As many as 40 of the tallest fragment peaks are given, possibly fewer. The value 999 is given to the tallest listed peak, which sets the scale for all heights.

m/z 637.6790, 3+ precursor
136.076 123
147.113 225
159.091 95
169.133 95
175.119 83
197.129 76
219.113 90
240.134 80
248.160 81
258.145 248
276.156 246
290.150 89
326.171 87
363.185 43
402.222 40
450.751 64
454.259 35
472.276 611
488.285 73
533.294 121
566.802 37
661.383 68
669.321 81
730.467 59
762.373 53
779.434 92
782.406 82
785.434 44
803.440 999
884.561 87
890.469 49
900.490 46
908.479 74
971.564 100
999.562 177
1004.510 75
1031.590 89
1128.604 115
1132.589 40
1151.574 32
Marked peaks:
m/z 258.15: y5-H2O 2+
m/z 147.11: y1
m/z 533.29: y5
m/z 779.43: y7
m/z 248.16: y2
m/z 1004.51: y9-NH3
m/z 908.48: y8
m/z 890.47: b7
m/z 363.19: y3
m/z 1132.59: b9
m/z 566.80: b9 2+
Candidate: KLRFEDTLEFVGIDTK - strong, 90%
PTMs: none | Formula: C87H139N21O27 | Theoretical neutral mass: 1910.0149 Da | Error: +0.1 ppm | Matched intensity: 22% | Bond coverage: 7 of 15 | Protein: Cullin-4B (Cul4b, A2A432) | Position in protein: 172-187

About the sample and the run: Derived from Mus musculus. Experimental condition: material: nuclear extract; extract: GFP-trap immunoprecipitate. Peptides were produced with trypsin as the protease. Measured on Q Exactive HF-X (HCD).